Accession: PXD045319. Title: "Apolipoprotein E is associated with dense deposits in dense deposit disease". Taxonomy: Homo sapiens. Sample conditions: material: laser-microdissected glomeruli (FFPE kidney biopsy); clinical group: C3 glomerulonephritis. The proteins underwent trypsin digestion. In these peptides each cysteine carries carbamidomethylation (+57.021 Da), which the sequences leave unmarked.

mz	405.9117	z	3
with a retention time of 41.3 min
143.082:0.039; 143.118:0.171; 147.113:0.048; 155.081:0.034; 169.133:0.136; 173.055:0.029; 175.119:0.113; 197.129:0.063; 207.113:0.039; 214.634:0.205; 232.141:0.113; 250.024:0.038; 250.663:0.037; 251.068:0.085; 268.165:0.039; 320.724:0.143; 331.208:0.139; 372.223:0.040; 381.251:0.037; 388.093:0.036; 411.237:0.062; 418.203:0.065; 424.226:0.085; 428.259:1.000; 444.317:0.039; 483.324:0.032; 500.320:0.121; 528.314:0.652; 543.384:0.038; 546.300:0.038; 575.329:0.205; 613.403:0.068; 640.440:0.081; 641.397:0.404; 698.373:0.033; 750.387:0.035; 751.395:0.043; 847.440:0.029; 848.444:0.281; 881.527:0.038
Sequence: SAK(me)AGVIFPVGR
Chance of being right: 80%
Runners-up: anything else (20%)
Marked peaks:
169.13: internal PV-CO
175.12: y1
197.13: internal PV
214.63: y4++
232.14: y2
331.21: y3
372.22: b4
411.24: b5-H2O
428.26: y4
500.32: a6
528.31: b6
575.33: y5
613.40: a7
641.40: b7